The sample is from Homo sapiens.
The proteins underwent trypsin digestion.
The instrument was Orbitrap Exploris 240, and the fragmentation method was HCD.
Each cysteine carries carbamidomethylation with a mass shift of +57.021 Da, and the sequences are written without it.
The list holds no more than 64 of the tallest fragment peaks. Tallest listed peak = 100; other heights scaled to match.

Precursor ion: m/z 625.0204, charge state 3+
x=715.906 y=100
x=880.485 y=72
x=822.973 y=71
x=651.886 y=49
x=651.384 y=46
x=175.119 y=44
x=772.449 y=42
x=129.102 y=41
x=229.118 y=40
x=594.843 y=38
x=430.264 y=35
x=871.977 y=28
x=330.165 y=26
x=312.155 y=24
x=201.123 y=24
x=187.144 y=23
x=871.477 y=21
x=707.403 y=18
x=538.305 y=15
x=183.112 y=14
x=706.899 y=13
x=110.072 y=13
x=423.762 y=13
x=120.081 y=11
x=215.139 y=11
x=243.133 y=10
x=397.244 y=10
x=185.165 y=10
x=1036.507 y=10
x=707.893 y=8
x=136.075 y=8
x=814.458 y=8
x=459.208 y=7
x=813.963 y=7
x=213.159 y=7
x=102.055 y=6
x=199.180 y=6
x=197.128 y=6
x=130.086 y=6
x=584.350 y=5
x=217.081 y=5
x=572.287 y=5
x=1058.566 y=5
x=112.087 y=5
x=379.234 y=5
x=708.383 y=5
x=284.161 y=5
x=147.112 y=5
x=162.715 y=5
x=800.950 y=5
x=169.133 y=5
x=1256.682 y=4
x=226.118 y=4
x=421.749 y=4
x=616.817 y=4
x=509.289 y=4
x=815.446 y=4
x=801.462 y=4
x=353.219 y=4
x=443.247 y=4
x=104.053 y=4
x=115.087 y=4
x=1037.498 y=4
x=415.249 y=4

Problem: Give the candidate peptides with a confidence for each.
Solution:
#1 IDTIEIITDRQSGKKR (0.99)

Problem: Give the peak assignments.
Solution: Imm-E = 102.055, Imm-R-17 = 112.087, y1 = 175.119, internal TI-28 = 187.144, internal TI-18 = 197.128, a2 = 201.123, internal TI = 215.139, internal DT = 217.081, b2 = 229.118, internal IE = 243.133, b3-18 = 312.155, b3 = 330.165, y7-17^2+ = 421.749, y7^2+ = 430.264, b4 = 443.247, internal DTIE = 459.208, y9^2+ = 538.305, b5 = 572.287, y10^2+ = 594.843, y11^2+ = 651.384, y11^2+ 13C = 651.886, y12-18^2+ = 706.899, y12-18^2+ 13C = 707.403, y12^2+ = 715.906, y13^2+ = 772.449, y14-18^2+ = 813.963, y14-17^2+ = 814.458, y14^2+ = 822.973, y15-18^2+ = 871.477, y15-17^2+ = 871.977, y15^2+ = 880.485, y9-17 = 1058.566

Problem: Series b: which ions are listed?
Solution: b2, b3, b4 and b5.

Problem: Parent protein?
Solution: Heterogeneous nuclear ribonucleoproteins A2/B1 (HNRNPA2B1, P22626), residues 138 to 153.

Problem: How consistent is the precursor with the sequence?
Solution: Calculated m/z: 625.0216; error: -1.9 ppm.

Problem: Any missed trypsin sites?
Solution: Uncut after R10, K14 and K15; total 3.